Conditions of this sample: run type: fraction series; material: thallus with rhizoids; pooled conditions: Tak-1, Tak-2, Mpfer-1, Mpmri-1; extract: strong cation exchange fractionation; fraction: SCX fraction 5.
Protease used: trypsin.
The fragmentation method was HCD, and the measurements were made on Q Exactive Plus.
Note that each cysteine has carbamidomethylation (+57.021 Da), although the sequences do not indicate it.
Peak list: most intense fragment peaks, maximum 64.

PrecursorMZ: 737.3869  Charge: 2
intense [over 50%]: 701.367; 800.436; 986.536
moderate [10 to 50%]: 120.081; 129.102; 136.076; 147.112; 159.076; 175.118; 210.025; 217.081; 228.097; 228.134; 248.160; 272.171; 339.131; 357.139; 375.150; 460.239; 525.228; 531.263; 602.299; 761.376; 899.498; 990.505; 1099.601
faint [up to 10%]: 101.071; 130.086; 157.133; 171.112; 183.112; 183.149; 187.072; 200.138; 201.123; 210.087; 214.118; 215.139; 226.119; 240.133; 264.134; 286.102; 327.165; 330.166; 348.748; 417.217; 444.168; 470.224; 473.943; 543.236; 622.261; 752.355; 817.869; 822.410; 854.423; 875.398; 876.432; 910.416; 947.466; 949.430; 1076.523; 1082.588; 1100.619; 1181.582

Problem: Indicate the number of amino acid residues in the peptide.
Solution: 15 residues in total.

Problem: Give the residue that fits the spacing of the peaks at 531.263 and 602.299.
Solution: The two peaks differ by 71.036; this matches alanine (A), residue mass 71.037.

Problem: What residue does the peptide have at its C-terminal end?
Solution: The residue is arginine (R).

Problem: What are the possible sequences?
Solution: ASSEISVVVANGNAR (0.99)

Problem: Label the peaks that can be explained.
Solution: b2+ at 159.08 | internal VA at 171.11 | y1+ at 175.12 | internal IS-H2O at 183.11 | internal IS at 201.12 | internal SE at 217.08 | b3-H2O+ at 228.10 | internal SEI at 330.17 | b4-H2O+ at 357.14 | b4+ at 375.15 | y4+ at 417.22 | b5-H2O+ at 470.22 | y5+ at 531.26 | y6+ at 602.30 | y7+ at 701.37 | y8+ at 800.44 | y9+ at 899.50 | y10+ at 986.54 | y11-NH3+ at 1082.59

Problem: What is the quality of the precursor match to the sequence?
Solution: A theoretical m/z of 737.3864 puts the error at +0.6 ppm.